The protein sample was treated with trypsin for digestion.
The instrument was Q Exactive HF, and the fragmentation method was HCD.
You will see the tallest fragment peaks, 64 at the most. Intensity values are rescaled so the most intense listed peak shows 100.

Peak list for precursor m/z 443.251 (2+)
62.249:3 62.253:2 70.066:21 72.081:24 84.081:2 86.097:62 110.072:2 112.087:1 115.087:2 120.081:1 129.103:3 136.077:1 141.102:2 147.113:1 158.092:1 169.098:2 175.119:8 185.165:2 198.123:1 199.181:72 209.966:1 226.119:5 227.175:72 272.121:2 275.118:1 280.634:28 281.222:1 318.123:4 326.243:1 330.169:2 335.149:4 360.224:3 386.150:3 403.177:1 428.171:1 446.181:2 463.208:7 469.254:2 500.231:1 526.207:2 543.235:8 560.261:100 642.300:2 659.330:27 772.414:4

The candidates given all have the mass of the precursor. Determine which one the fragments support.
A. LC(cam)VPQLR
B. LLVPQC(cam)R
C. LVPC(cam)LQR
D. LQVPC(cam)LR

The answer is LLVPQC(cam)R, option B. Count of matched b and y ions: 2 for A, 10 for B, 2 for C and 2 for D.

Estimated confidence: confident, 99%
Fragment ions: y1 at 175.119 | y2 at 335.149 | y3 at 463.208 | y4 at 560.261 | y4^2+ at 280.634 | y5 at 659.330 | y5^2+ at 330.169 | y6 at 772.414 | b2 at 227.175 | b3 at 326.243 | y1-NH3 at 158.092 | y2-NH3 at 318.123 | y3-NH3 at 446.181 | y4-NH3 at 543.235 | y4-NH3^2+ at 272.121 | y5-NH3 at 642.300 | a2 at 199.181 | PQ-CO internal at 198.123 | PQ internal at 226.119 | PQC(cam) internal at 386.150 | imm P at 70.066 | imm V at 72.081 | imm L/I at 86.097 | imm R-NH3 at 112.087